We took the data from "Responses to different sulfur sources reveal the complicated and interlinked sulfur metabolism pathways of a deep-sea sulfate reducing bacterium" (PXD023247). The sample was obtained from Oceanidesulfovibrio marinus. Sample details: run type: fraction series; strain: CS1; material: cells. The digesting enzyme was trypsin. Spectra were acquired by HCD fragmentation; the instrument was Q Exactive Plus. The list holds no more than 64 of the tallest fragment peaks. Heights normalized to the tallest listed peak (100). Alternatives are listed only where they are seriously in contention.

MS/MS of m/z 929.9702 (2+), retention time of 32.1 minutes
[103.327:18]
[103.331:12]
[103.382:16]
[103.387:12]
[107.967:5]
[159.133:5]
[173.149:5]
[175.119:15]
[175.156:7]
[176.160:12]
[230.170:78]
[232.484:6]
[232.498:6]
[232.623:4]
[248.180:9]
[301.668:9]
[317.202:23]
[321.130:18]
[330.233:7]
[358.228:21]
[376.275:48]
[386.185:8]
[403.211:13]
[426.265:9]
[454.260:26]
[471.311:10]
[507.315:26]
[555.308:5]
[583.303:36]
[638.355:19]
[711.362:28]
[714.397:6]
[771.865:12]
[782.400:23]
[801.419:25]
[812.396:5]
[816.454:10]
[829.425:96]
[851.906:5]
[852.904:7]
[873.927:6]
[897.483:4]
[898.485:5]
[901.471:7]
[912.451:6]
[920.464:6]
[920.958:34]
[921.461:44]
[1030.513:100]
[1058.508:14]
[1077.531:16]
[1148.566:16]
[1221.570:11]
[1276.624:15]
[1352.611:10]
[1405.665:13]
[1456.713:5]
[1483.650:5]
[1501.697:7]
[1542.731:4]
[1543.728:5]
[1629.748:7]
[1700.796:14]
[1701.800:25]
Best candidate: [TMT6plex]-SHEQAFEYMMK[TMT6plex]
Estimated confidence: high, 99%
Alternatives: none in contention
Mods: a TMT 6/10/11-plex tag on the N-terminus and a TMT 6/10/11-plex tag on K11
Error: +5.3 ppm
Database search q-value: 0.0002
Protein: Enolase (eno, A0A6P1ZJP1)
Position in protein: 214-224
Species: Oceanidesulfovibrio marinus
Precursor neutral mass: 1857.926 Da
Order not fixed by the main ion series: F6-E7
Interpreted peaks: a(7) at 1030.513, intact tag at 230.170, y(1) at 376.275, prec-H2O²⁺ 13C at 921.461, b(3) at 583.303, prec-H2O²⁺ at 920.958, b(4) at 711.362, b(2) at 454.260, y(2) at 507.315, y(4) at 801.419, b(1) at 317.202, b(5) at 782.400, y(3) at 638.355, y(6) at 1077.531, y(7) at 1148.566, y(8) at 1276.624, b(7) at 1058.508, y(9) at 1405.665, y(10)²⁺ at 771.865, b(8) at 1221.570, b(9) at 1352.611, a(2) at 426.265, a(3) at 555.308, b(10) at 1483.650, y(10) 13C at 1543.728, y(10) at 1542.731